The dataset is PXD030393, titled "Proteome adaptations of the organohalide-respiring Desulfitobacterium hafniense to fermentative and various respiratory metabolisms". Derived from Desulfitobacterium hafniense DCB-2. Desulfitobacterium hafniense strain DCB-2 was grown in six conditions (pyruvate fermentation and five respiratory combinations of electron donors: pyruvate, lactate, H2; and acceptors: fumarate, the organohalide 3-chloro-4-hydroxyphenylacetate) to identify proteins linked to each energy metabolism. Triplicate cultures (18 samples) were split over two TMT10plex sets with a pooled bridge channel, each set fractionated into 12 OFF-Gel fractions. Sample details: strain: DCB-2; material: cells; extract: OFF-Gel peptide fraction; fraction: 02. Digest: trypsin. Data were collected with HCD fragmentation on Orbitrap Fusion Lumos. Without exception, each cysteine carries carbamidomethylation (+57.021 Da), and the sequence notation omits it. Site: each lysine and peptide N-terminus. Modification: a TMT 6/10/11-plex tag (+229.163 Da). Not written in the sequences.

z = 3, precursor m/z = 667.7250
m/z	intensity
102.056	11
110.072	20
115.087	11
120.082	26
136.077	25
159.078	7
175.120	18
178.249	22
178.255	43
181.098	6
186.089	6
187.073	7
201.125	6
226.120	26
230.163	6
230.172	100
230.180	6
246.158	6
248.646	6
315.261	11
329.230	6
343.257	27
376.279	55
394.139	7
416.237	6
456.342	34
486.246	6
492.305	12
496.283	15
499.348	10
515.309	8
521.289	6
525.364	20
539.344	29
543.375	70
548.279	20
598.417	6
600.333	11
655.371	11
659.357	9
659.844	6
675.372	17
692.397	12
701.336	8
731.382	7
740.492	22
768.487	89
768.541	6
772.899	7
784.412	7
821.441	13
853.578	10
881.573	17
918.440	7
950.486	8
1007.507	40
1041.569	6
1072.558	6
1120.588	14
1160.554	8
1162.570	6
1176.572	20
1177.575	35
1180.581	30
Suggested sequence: ILSPQILGEEH(ox)YK
Est. probability: 0.45
Close rivals: ILSPQIIGEEH(ox)YK (confidence 0.45)
Identified fragments, taking the likeliest candidate: 102.056 [Imm-E], 110.072 [Imm-H], 136.077 [Imm-Y], 159.078 [internal GE-CO], 187.073 [internal GE], 201.125 [internal LS], 226.120 [internal PQ], 230.172 [cleaved tag], 315.261 [a1], 343.257 [b1], 376.279 [y1], 456.342 [b2], 525.364 [b3-H2O], 539.344 [y2], 543.375 [b3], 675.372 [y3-NH3], 692.397 [y3], 740.492 [a5], 768.487 [b5], 821.441 [y4], 853.578 [a6], 881.573 [b6], 950.486 [y5], 1007.507 [y6], 1120.588 [y7]